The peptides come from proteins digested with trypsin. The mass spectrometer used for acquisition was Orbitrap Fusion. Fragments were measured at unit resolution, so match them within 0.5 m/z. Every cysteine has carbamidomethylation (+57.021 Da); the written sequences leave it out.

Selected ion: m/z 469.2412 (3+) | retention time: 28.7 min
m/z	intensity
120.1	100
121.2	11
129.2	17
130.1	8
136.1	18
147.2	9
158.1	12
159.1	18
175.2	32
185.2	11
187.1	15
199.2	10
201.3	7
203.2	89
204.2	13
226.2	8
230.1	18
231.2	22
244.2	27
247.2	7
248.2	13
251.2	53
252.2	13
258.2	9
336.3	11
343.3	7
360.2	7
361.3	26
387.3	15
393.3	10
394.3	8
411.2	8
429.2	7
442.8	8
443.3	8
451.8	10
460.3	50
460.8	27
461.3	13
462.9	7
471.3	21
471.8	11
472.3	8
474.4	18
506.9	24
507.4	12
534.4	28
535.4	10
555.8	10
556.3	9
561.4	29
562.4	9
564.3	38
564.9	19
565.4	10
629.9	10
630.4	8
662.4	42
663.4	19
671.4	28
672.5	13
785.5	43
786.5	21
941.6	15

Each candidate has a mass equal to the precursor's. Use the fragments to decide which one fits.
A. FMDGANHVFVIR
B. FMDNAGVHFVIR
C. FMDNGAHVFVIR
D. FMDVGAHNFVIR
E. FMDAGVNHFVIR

Candidate E, FMDAGVNHFVIR.

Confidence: confident
Annotation:
120.1,immonium F
158.1,y1-NH3
175.2,y1
251.2,a2
336.3,y5²⁺
387.3,y3
393.3,y6²⁺
442.8,y7²⁺
471.3,y8²⁺
506.9,y9²⁺
534.4,y4
535.4,y4 M+1
564.3,y10²⁺
629.9,y11²⁺
671.4,y5
672.5,y5 M+1
785.5,y6
786.5,y6 M+1
941.6,y8